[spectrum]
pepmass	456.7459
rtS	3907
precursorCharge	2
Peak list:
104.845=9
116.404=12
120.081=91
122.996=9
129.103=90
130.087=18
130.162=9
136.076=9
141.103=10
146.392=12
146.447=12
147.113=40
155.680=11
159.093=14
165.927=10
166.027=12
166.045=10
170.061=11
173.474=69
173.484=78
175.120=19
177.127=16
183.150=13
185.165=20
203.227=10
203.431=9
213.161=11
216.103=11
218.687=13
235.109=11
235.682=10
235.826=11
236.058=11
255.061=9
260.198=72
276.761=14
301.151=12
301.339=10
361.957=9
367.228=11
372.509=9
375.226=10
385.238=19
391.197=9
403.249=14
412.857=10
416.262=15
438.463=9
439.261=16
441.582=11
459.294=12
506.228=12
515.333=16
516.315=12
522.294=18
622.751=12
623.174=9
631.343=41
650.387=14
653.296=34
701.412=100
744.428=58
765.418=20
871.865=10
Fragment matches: 147.113 -> y1 +K | 260.198 -> y2 +L | 375.226 -> y3 +D | 522.294 -> y4 +F | 650.387 -> y5 +K | 765.418 -> y6 +D | 391.197 -> b3 +FDK | 653.296 -> b5 +FD | 129.103 -> y1-H2O | 130.087 -> y1-NH3 | 235.109 -> a2 | 506.228 -> DKFD internal | 120.081 -> Imm-F
Proposed sequence: FDKFDLK
Conf.: 99%
Precursor error: +2.2 ppm | Intensity explained: 33% | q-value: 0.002 | Taxon: Nitratidesulfovibrio vulgaris | Measured neutral mass: 911.477 Da | Termini: one end was not made by the enzyme

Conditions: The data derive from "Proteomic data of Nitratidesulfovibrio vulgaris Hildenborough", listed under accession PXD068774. Material from Nitratidesulfovibrio vulgaris str. Hildenborough was analysed. Conditions of this sample: strain: Hildenborough DSM 644; material: whole cell pellet; treatment: no sulfamethoxazole; dose: 0 µM; medium: hydrogen, acetate, sulfate; time: day 31, late stationary phase; extract: tryptic digest of crude extract. The sample was digested using trypsin. Instrument: Orbitrap Fusion; fragmentation: HCD.